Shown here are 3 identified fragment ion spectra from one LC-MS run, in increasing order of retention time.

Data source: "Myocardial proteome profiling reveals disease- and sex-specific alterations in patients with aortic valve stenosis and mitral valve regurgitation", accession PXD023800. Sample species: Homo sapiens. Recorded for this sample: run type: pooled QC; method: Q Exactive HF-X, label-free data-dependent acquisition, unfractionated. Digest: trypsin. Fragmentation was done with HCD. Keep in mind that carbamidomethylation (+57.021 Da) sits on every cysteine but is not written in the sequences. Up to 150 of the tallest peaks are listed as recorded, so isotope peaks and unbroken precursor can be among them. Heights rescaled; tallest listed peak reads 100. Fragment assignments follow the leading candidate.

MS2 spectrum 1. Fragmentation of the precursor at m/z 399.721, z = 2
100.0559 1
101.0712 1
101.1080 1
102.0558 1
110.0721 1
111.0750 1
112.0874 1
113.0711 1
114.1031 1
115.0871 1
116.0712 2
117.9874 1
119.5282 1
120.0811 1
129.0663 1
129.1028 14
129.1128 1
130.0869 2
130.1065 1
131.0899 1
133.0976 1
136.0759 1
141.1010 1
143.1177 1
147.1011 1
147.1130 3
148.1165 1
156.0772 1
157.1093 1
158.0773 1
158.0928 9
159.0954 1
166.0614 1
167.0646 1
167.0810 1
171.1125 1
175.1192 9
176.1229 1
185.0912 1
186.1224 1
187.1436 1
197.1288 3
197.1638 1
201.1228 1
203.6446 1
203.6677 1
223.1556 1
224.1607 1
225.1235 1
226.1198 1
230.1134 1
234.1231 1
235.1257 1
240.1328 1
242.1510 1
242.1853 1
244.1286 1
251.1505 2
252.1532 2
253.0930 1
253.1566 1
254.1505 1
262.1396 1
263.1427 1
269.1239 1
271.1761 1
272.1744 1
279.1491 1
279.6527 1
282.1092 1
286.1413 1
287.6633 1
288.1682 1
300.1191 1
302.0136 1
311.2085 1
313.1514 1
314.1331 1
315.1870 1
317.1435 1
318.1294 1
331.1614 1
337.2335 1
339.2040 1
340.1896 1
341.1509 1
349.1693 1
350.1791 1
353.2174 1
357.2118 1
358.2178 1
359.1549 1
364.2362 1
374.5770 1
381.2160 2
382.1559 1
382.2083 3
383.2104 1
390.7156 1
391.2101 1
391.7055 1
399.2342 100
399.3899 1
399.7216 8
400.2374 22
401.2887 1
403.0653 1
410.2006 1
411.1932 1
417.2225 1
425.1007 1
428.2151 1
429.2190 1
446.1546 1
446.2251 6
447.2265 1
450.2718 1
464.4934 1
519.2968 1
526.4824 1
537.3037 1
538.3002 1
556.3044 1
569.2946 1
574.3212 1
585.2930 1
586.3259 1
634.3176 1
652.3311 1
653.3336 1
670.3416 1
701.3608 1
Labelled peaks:
- 147.1130: y_1+ +K
- 262.1396: y_2+ +D
- 349.1693: y_3+ +S
- 446.2251: y_4+ +P
- 670.3416: y_6+ +LE(-18.01)
- 242.1853: b_2+ +KL
- 353.2174: b_3+ +E(-18.01)
- 450.2718: b_4+ +P
- 537.3037: b_5+ +S
- 652.3311: b_6+ +D
- 129.1028: y_1-H2O+
- 130.0869: y_1-NH3+
- 244.1286: y_2-H2O+
- 331.1614: y_3-H2O+
- 428.2151: y_4-H2O+
- 519.2968: b_5-H2O+
- 634.3176: b_6-H2O+
- 101.1080: a_1+
- 390.7156: precursor-H2O++
- 391.2101: precursor-NH3++
- 399.7216: precursor++
- 282.1092: internal-PSD-H2O
- 300.1191: internal-PSD
- 130.1065: y_1-H2O+ isotope
- 131.0899: y_1-NH3+ isotope
- 148.1165: y_1+ isotope
- 263.1427: y_2+ isotope
- 429.2190: y_4-H2O+ isotope
- 447.2265: y_4+ isotope
- 653.3336: b_6+ isotope
Top hit: KLE(-18.01)PSDK
Confidence: probable, 85%

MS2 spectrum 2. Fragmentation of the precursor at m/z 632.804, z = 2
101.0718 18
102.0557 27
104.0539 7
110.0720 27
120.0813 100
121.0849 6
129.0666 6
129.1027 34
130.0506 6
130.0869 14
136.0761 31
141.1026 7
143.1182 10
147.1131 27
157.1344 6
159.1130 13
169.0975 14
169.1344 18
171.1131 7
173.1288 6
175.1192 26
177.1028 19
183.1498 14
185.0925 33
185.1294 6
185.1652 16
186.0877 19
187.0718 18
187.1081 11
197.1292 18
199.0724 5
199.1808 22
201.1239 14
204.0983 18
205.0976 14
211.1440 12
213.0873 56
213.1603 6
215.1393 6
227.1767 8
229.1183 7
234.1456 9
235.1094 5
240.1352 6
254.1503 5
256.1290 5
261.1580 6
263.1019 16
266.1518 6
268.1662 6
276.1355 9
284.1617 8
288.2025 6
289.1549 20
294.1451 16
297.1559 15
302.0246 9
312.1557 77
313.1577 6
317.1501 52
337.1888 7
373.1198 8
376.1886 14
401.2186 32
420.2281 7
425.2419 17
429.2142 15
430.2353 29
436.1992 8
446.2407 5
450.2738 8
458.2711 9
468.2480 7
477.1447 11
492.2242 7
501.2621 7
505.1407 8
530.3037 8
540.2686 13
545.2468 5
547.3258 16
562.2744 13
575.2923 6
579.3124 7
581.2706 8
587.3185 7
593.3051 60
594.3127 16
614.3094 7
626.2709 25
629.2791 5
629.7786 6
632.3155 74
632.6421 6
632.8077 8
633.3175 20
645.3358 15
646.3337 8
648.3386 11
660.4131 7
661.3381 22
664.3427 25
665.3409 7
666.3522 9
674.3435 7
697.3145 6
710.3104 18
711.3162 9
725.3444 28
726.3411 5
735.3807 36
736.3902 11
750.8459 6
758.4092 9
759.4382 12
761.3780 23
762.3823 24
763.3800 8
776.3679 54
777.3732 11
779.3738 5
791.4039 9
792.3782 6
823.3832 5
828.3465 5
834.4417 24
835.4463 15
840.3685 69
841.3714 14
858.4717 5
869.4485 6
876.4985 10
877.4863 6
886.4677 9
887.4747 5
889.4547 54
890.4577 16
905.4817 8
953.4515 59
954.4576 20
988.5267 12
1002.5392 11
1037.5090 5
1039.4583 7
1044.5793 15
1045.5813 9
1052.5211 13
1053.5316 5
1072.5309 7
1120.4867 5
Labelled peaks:
- 175.1192: y_1+ +R
- 436.1992: y_3+ +NM(+15.99)
- 626.2709: y_4+ +W(+3.99)
- 725.3444: y_5+ +V
- 840.3685: y_6+ +D
- 953.4515: y_7+ +L
- 1052.5211: y_8+ +V
- 575.2923: y_9++ +P
- 213.0873: b_2+ +DP
- 312.1557: b_3+ +V
- 425.2419: b_4+ +L
- 540.2686: b_5+ +D
- 562.2744: y_4-CH4SO+
- 661.3381: y_5-CH4SO+
- 776.3679: y_6-CH4SO+
- 889.4547: y_7-CH4SO+
- 988.5267: y_8-CH4SO+
- 294.1451: b_3-H2O+
- 185.0925: a_2+
- 284.1617: a_3+
- 632.8077: precursor++
- 104.0539: imm M
- 313.1577: b_3+ isotope
- 726.3411: y_5+ isotope
- 777.3732: y_6-CH4SO+ isotope
- 841.3714: y_6+ isotope
- 890.4577: y_7-CH4SO+ isotope
- 954.4576: y_7+ isotope
- 1053.5316: y_8+ isotope
Top hit: DPVLDVW(+3.99)NM(+15.99)R
Confidence: probable, 90%

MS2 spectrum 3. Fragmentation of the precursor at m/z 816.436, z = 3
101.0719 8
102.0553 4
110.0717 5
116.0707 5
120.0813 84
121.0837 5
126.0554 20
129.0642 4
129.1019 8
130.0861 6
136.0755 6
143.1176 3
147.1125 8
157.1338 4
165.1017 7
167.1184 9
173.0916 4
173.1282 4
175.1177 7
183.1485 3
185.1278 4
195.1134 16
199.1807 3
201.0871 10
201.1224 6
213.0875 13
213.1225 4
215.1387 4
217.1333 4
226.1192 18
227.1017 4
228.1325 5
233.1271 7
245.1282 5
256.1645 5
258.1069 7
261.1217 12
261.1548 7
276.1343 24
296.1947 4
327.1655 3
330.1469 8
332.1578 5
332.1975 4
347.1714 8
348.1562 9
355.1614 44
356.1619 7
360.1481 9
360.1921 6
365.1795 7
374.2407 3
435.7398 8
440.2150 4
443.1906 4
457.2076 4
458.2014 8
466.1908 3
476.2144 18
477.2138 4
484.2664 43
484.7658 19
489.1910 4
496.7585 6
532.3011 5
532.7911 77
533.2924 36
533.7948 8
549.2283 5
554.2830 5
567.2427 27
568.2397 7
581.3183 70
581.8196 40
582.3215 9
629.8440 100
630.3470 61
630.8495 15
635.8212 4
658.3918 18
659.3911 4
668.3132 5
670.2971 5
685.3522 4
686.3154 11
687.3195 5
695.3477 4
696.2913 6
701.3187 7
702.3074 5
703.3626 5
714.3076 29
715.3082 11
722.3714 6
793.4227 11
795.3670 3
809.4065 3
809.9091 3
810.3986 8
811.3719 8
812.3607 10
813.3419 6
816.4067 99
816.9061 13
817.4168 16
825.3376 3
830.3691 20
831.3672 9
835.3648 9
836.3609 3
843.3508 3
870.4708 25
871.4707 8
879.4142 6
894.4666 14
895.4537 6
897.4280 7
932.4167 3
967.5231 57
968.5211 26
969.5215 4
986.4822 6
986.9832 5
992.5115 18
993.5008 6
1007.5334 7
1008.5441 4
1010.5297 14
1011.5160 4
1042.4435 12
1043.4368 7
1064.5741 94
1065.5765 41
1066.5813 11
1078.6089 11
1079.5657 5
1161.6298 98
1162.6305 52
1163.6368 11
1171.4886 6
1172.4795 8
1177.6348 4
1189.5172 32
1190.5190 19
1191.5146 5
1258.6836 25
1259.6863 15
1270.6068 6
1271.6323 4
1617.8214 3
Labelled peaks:
- 147.1125: y_1+ +K
- 261.1548: y_2+ +N
- 374.2407: y_3+ +I
- 532.3011: y_5+ +SA
- 722.3714: y_6+ +W(+3.99)
- 793.4227: y_7+ +A
- 894.4666: y_8+ +T
- 1007.5334: y_9+ +L
- 1078.6089: y_10+ +A
- 1177.6348: y_11+ +V
- 201.1224: b_2+ +SL
- 810.3986: b_8+
- 897.4280: b_9+ +S
- 1010.5297: b_10+ +L
- 554.2830: b_11++ +P
- 635.8212: b_12++ +Y
- 685.3522: b_13++ +V
- 129.1019: y_1-H2O+
- 130.0861: y_1-NH3+
- 1064.5741: y_20-H2O++
- 879.4142: b_9-H2O+
- 440.2150: b_9-H2O++
- 992.5115: b_10-H2O+
- 993.5008: b_10-NH3+
- 496.7585: b_10-H2O++
- 173.1282: a_2+
- 110.0717: imm H
- 136.0755: imm Y
- 1008.5441: y_9+ isotope
Top hit: SLTHTQAASLPYVALTAW(+3.99)SAINK
Confidence: probable, 85%